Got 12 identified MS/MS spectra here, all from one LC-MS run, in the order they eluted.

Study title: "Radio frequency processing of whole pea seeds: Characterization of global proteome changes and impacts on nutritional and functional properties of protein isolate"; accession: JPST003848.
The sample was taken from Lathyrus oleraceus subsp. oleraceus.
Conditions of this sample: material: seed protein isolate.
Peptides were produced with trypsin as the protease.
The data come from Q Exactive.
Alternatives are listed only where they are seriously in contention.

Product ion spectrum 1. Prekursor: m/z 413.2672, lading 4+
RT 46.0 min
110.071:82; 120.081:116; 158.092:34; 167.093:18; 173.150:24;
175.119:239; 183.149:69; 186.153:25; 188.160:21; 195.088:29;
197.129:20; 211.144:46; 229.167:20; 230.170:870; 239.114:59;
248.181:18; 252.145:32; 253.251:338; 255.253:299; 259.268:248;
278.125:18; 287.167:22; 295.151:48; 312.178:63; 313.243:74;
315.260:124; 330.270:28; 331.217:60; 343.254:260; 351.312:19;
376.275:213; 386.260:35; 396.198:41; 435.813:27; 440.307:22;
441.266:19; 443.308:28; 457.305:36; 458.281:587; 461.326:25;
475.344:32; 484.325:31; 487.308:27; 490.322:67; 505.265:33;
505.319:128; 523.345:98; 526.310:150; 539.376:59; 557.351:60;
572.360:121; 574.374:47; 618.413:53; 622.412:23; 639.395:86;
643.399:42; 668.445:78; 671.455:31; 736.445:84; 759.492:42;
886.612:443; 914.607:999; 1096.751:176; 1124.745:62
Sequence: (+229.16)-IDVK(+229.16)PLITHR, 99%
Mods: a TMT 6/10/11-plex tag on the N-terminus and a TMT 6/10/11-plex tag on K4 | Elemental formula: C70[13C]8H134N18[15N]2O18 | Mass error: +0.2 ppm | Protein's organism: Pisum sativum
Annotation:
mz,ion
175.119,y1
312.178,y2
526.310,y4
639.395,y5
736.445,y6
343.254,b1
458.281,b2
557.351,b3
914.607,b4
1124.745,b6
158.092,y1-NH3
295.151,y2-NH3
396.198,y3-NH3
315.260,a1
886.612,a4
1096.751,a6
572.360,DVK(+229.16) internal
110.071,imm H
230.170,whole tag

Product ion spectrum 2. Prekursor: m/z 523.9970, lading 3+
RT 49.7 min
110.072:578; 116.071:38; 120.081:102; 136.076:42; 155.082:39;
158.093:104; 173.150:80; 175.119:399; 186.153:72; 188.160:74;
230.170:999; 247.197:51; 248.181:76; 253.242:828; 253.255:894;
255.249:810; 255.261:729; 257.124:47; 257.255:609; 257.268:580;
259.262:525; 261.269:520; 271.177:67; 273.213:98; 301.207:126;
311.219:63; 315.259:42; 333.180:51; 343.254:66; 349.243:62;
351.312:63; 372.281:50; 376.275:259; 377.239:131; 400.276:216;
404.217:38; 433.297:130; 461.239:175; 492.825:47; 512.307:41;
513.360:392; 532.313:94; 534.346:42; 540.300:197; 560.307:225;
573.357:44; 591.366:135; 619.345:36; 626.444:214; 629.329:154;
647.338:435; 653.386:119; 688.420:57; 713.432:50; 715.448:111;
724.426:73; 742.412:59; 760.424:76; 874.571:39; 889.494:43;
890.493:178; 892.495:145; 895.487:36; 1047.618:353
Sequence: (+229.16)-AVLLAGQPGTGK(+229.16), 90%
Mods: a TMT 6/10/11-plex tag on the N-terminus and a TMT 6/10/11-plex tag on K12 | Elemental formula: C65[13C]8H126N16[15N]2O19 | Mass error: +2.3 ppm
Annotation:
mz,ion
376.275,y1
433.297,y2
534.346,y3
591.366,y4
688.420,y5
301.207,b1
400.276,b2
513.360,b3
626.444,b4
573.357,y4-H2O
273.213,a1
372.281,a2
230.170,whole tag

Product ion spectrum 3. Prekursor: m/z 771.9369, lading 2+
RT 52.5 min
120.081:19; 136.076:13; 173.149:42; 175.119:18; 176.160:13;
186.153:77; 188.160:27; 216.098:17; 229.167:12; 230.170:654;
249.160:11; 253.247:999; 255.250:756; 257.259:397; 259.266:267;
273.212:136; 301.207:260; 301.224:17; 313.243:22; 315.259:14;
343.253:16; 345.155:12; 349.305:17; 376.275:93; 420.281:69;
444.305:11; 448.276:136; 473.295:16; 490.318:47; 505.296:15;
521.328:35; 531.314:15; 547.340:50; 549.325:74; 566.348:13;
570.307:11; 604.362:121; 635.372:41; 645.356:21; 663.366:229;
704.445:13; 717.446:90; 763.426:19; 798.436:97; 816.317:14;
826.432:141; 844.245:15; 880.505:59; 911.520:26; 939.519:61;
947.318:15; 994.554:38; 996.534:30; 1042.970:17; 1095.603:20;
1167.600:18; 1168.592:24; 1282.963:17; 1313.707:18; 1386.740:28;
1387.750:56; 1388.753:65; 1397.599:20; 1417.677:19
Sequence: (+229.16)-AFTNYLGGNK(+229.16), 99%
Mods: a TMT 6/10/11-plex tag on the N-terminus and a TMT 6/10/11-plex tag on K10 | Elemental formula: C65[13C]8H113N15[15N]2O19 | Mass error: -1.0 ppm | Protein's organism: Pisum sativum
Annotation:
mz,ion
376.275,y1
490.318,y2
547.340,y3
604.362,y4
717.446,y5
880.505,y6
994.554,y7
1095.603,y8
301.207,b1
448.276,b2
549.325,b3
663.366,b4
826.432,b5
939.519,b6
996.534,b7
1167.600,b9
473.295,y2-NH3
531.314,b3-H2O
645.356,b4-H2O
273.212,a1
420.281,a2
521.328,a3
635.372,a4
798.436,a5
911.520,a6
763.426,p-NH3^2
120.081,imm F
136.076,imm Y
230.170,whole tag

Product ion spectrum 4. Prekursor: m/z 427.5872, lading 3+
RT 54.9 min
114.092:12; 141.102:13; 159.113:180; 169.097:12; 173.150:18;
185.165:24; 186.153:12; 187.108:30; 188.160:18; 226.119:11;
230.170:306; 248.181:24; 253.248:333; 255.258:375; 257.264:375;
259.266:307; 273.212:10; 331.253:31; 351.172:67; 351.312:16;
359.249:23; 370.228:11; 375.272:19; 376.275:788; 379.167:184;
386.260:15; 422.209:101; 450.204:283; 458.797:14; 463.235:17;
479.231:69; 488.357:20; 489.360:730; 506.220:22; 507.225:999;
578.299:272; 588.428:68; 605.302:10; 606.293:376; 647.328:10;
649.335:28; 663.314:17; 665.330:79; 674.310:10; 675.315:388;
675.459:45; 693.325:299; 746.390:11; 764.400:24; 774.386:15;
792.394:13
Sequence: [+229.1629]-C[+45.9877]AGVSVLK[+229.1629], 90%
Annotation:
mz,ion
376.275,y1
489.360,y2
588.428,y3
675.459,y4
379.167,b1
450.204,b2
507.225,b3
606.293,b4
693.325,b5
792.394,b6
359.249,y1-NH3
675.315,b5-H2O
774.386,b6-H2O
351.172,a1
422.209,a2
479.231,a3
578.299,a4
665.330,a5
764.400,a6
159.113,VS-CO internal
169.097,VS-H2O internal
187.108,VS internal
230.170,whole tag

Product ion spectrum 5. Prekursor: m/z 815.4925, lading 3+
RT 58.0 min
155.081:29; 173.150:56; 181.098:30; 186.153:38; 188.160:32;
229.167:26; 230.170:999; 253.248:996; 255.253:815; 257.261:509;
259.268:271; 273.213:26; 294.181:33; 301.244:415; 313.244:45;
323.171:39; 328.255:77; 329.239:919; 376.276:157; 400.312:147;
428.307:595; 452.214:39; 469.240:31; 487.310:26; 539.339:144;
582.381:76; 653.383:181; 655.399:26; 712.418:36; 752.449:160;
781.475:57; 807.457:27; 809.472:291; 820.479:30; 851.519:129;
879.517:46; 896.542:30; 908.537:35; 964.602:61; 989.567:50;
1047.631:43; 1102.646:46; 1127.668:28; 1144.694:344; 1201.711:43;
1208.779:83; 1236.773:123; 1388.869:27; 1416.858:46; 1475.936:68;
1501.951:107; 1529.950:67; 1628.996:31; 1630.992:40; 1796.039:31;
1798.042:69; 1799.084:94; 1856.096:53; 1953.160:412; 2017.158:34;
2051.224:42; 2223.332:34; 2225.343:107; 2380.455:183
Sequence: (+229.16)-VVPGPAEK(+229.16)PM(+15.99)IVVNYK(+229.16), 99%
Mods: a TMT 6/10/11-plex tag on the N-terminus, a TMT 6/10/11-plex tag on K8, oxidation on M10 and a TMT 6/10/11-plex tag on K16 | Elemental formula: C105[13C]12H193N22[15N]3O28S | Mass error: +3.1 ppm | Protein's organism: Pisum sativum
Annotation:
mz,ion
376.276,y1
539.339,y2
653.383,y3
752.449,y4
851.519,y5
964.602,y6
2017.158,y14
329.239,b1
428.307,b2
582.381,b4
879.517,b7
1236.773,b8
896.542,b13^2
1144.694,y8-CH4SO
1501.951,y9-CH4SO
1630.992,y10-CH4SO
1799.084,y12-CH4SO
1856.096,y13-CH4SO
1953.160,y14-CH4SO
1416.858,b10-CH4SO
1529.950,b11-CH4SO
301.244,a1
400.312,a2
1208.779,a8
323.171,PGPA internal
452.214,PGPAE internal
655.399,PAEK(+229.16) internal
809.472,PGPAEK(+229.16) internal
230.170,whole tag

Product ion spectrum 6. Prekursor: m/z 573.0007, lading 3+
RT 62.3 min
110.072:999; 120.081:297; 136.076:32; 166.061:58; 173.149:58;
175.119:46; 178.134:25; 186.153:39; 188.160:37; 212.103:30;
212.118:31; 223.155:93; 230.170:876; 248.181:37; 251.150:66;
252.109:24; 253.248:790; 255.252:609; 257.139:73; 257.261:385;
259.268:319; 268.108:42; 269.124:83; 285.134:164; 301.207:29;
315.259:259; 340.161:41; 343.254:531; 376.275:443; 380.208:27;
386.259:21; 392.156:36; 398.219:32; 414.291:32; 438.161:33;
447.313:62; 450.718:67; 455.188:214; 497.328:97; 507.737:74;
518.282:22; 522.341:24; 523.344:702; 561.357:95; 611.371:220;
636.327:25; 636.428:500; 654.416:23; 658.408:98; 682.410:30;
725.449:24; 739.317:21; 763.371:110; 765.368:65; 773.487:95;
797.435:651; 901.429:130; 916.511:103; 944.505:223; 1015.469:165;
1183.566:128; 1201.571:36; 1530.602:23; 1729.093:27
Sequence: (+229.16)-LPGNADFHLFK(+229.16), 99%
Mods: a TMT 6/10/11-plex tag on the N-terminus and a TMT 6/10/11-plex tag on K11 | Elemental formula: C76[13C]8H127N17[15N]2O19 | Mass error: +2.2 ppm
Annotation:
mz,ion
376.275,y1
523.344,y2
636.428,y3
773.487,y4
343.254,b1
497.328,b3
611.371,b4
682.410,b5
797.435,b6
944.505,b7
315.259,a1
654.416,a5
916.511,a7
223.155,HL-CO internal
251.150,HL internal
257.139,FH-CO internal
269.124,PGN internal
285.134,FH internal
340.161,PGNA internal
398.219,FHL internal
455.188,PGNAD internal
110.072,imm H
120.081,imm F
230.170,whole tag

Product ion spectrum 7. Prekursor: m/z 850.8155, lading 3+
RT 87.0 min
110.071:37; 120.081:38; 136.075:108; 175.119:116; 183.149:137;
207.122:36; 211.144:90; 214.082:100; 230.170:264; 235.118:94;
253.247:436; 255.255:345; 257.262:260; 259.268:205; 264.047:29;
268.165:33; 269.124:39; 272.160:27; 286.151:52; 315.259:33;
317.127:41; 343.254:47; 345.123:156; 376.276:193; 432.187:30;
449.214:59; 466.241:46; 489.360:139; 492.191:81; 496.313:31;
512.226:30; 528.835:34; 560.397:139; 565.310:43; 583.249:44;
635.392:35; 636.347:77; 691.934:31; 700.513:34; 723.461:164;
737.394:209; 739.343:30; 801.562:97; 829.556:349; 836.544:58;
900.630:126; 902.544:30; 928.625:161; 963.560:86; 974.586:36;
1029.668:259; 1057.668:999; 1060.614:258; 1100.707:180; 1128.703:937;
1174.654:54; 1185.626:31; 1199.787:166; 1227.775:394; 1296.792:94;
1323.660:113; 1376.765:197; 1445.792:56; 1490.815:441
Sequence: [+229.1629]-LK[+229.1629]EVEAVC[+45.9877]NPIITAVYQR, 90%
Annotation:
mz,ion
175.119,y1
466.241,y3
565.310,y4
636.347,y5
737.394,y6
963.560,y8
1060.614,y9
1174.654,y10
1323.660,y11
343.254,b1
700.513,b2
829.556,b3
928.625,b4
1057.668,b5
1128.703,b6
1227.775,b7
1376.765,b8
1490.815,b9
286.151,y2-NH3
449.214,y3-NH3
315.259,a1
801.562,a3
900.630,a4
1029.668,a5
1100.707,a6
183.149,PI-CO internal
211.144,PI internal
264.047,C[+45.9877]N internal
272.160,TAV internal
496.313,PIITA internal
136.075,imm Y
230.170,whole tag

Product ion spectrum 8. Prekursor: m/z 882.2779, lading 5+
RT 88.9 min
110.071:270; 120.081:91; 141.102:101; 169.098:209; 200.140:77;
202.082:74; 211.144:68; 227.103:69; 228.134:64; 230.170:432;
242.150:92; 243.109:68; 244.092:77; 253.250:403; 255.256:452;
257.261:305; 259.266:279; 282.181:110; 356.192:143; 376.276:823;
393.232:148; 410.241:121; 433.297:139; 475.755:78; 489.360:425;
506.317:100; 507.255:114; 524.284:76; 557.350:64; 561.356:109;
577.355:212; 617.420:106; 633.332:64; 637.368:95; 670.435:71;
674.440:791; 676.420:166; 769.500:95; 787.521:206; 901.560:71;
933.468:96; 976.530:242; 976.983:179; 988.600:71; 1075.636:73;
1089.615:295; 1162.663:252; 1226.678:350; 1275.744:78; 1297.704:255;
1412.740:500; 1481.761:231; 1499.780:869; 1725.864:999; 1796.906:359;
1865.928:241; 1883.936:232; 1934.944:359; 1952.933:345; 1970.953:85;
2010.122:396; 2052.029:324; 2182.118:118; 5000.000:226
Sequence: (+229.16)-YIAVGNEIHADSPEASSVLPALQNIQNAISSSNLGQIK(+229.16), 99%
Mods: a TMT 6/10/11-plex tag on the N-terminus and a TMT 6/10/11-plex tag on K38 | Elemental formula: C187[13C]8H318N50[15N]2O63 | Mass error: +1.0 ppm | Protein's organism: Pisum sativum
Annotation:
mz,ion
376.276,y1
489.360,y2
617.420,y3
674.440,y4
787.521,y5
901.560,y6
988.600,y7
1075.636,y8
1162.663,y9
1275.744,y10
393.232,b1
506.317,b2
577.355,b3
676.420,b4
976.530,b7
1089.615,b8
1226.678,b9
1297.704,b10
1412.740,b11
1499.780,b12
1725.864,b14
1796.906,b15
1883.936,b16
1970.953,b17
1481.761,b12-H2O
1865.928,b16-H2O
933.468,b16-H2O^2
1952.933,b17-H2O
976.983,b17-H2O^2
2052.029,b18-H2O
141.102,PA-CO internal
169.098,PA internal
200.140,NI-CO internal
202.082,SN internal
211.144,LP internal
227.103,PE internal
228.134,NI internal
242.150,LQ internal
243.109,QN internal
244.092,NE internal
282.181,LPA internal
356.192,LQN internal
410.241,PALQ internal
524.284,PALQN internal
637.368,PALQNI internal
110.071,imm H
230.170,whole tag

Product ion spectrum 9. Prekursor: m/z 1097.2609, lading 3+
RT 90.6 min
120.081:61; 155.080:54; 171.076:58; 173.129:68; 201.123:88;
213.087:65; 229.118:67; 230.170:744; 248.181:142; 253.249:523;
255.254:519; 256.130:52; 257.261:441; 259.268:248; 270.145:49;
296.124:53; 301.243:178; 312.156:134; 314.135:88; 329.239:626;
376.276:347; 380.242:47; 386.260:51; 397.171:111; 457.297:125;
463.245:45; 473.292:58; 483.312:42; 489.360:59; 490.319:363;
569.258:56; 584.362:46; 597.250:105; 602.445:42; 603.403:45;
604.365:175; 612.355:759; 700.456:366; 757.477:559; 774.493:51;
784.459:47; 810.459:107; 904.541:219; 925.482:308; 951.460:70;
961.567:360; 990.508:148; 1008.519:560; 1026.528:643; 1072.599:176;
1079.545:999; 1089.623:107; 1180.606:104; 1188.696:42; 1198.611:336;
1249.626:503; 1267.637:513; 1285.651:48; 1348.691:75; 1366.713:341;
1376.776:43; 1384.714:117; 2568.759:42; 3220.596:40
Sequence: (+229.16)-VPGEPTDTATSVVETVTSTVQGFGPINK(+229.16), 99%
Mods: a TMT 6/10/11-plex tag on the N-terminus and a TMT 6/10/11-plex tag on K28 | Elemental formula: C139[13C]8H239N33[15N]2O49 | Mass error: +3.5 ppm | Protein's organism: Pisum sativum
Annotation:
mz,ion
376.276,y1
490.319,y2
603.403,y3
700.456,y4
757.477,y5
904.541,y6
961.567,y7
1089.623,y8
1188.696,y9
1376.776,y11
329.239,b1
483.312,b3
612.355,b4
810.459,b6
925.482,b7
1026.528,b8
1198.611,b10
1285.651,b11
1384.714,b12
473.292,y2-NH3
1072.599,y8-NH3
1008.519,b8-H2O
1180.606,b10-H2O
1267.637,b11-H2O
1366.713,b12-H2O
301.243,a1
584.362,a4
155.080,PG internal
173.129,TV-CO internal
201.123,TV internal
229.118,VE internal
296.124,PTD-H2O internal
314.135,PTD internal
597.250,PGEPTD internal
120.081,imm F
230.170,whole tag

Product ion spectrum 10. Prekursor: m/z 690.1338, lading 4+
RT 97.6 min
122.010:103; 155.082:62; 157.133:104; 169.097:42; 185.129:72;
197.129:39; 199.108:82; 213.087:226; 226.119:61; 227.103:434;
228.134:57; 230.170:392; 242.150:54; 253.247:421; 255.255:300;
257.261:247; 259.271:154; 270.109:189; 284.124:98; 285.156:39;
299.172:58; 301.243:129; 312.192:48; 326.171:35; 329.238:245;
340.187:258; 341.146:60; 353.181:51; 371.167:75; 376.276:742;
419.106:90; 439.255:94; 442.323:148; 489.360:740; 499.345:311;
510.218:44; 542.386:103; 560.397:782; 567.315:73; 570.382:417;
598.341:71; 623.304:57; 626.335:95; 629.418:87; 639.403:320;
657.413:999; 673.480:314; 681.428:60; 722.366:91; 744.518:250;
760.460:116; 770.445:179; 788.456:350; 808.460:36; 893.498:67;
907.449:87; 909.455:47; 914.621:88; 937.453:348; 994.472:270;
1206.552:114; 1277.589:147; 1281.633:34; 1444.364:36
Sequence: [+229.1629]-VLGASMC[+45.9877]GPDAPEIVQGIAIAIK[+229.1629], 90%
Protein's organism: Pisum sativum
Annotation:
mz,ion
376.276,y1
489.360,y2
560.397,y3
673.480,y4
744.518,y5
914.621,y7
329.238,b1
442.323,b2
499.345,b3
570.382,b4
657.413,b5
788.456,b6
937.453,b7
994.472,b8
1206.552,b10
1277.589,b11
542.386,y3-H2O
639.403,b5-H2O
770.445,b6-H2O
301.243,a1
629.418,a5
760.460,a6
909.455,a7
155.082,GP internal
157.133,IA-CO internal
169.097,AP internal
185.129,IA internal
199.108,PE-CO internal
213.087,PD internal
227.103,PE internal
228.134,VQ internal
242.150,LGA internal
270.109,GPD internal
284.124,PDA internal
285.156,VQG internal
299.172,QGI internal
340.187,PEI internal
341.146,GPDA internal
419.106,C[+45.9877]GPD internal
439.255,PEIV internal
510.218,PDAPE internal
567.315,PEIVQ internal
623.304,PDAPEI internal
230.170,whole tag

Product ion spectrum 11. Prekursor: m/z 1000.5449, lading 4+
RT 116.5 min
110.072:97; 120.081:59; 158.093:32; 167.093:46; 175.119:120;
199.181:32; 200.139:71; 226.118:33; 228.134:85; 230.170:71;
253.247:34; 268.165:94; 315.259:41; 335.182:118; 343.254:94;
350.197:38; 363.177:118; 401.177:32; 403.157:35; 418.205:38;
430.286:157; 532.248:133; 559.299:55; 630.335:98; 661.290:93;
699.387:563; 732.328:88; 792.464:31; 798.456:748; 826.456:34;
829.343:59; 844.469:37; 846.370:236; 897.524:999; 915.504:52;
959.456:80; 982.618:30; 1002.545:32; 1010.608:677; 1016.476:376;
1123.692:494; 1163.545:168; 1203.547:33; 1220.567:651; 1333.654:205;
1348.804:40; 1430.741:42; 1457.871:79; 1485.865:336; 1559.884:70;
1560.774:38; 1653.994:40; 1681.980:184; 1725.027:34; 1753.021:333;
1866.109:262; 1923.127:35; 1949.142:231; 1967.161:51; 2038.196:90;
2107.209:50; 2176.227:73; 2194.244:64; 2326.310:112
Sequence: (+229.16)-LSPGDVVIIPAGHPVAITASSNLNLLGFGINAENNER, 99%
Mods: a TMT 6/10/11-plex tag on the N-terminus | Elemental formula: C174[13C]4H289N48[15N]O55 | Mass error: +1.9 ppm | Protein's organism: Pisum sativum
Annotation:
mz,ion
175.119,y1
418.205,y3
532.248,y4
661.290,y5
732.328,y6
846.370,y7
959.456,y8
1016.476,y9
1163.545,y10
1220.567,y11
1333.654,y12
1560.774,y14
343.254,b1
430.286,b2
699.387,b5
798.456,b6
897.524,b7
1010.608,b8
1123.692,b9
1348.804,b12
1485.865,b13
1681.980,b15
1753.021,b16
1866.109,b17
1967.161,b18
2038.196,b19
2326.310,b22
158.093,y1-NH3
401.177,y3-NH3
829.343,y7-NH3
1203.547,y11-NH3
1949.142,b18-H2O
2107.209,b20-H2O
2194.244,b21-H2O
315.259,a1
982.618,a8
1457.871,a13
1653.994,a15
1725.027,a16
200.139,NL-CO internal
226.118,PAG internal
228.134,NL internal
268.165,PVA internal
363.177,PAGH internal
559.299,PAGHPV internal
110.072,imm H
120.081,imm F
230.170,whole tag

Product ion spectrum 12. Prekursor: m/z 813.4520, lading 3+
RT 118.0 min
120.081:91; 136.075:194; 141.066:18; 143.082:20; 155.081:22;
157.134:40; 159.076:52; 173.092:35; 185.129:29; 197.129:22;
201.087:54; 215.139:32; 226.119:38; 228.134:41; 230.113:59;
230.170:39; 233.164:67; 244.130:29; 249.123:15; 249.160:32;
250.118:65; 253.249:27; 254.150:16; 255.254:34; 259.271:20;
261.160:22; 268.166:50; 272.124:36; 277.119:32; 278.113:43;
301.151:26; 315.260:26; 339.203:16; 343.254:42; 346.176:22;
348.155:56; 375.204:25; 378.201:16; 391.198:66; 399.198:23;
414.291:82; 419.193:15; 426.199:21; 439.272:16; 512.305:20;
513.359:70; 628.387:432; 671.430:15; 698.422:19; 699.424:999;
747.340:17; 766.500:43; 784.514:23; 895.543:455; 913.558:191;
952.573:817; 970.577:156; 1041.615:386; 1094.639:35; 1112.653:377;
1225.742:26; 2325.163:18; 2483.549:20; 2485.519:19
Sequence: (+229.16)-IAVDAITGAAIATAAEFINYLT, 90%
Mods: a TMT 6/10/11-plex tag on the N-terminus | Elemental formula: C109[13C]4H181N24[15N]O34 | Mass error: +1.4 ppm
Annotation:
mz,ion
343.254,b1
414.291,b2
513.359,b3
628.387,b4
699.424,b5
913.558,b7
970.577,b8
1041.615,b9
1112.653,b10
1225.742,b11
215.139,y2-H2O
378.201,y3-H2O
895.543,b7-H2O
952.573,b8-H2O
1094.639,b10-H2O
315.260,a1
671.430,a5
141.066,TG-H2O internal
143.082,AA internal
155.081,AT-H2O internal
157.134,AI-CO internal
159.076,TG internal
173.092,AT internal
185.129,AI internal
201.087,AE internal
226.119,ATA-H2O internal
228.134,IN internal
230.113,TGA internal
233.164,FI-CO internal
244.130,ATA internal
249.123,EF-CO internal
250.118,NY-CO internal
261.160,FI internal
272.124,AAE internal
277.119,EF internal
278.113,NY internal
301.151,TGAA internal
348.155,AEF internal
375.204,FIN internal
391.198,INY internal
419.193,AAEF internal
120.081,imm F
136.075,imm Y
230.170,whole tag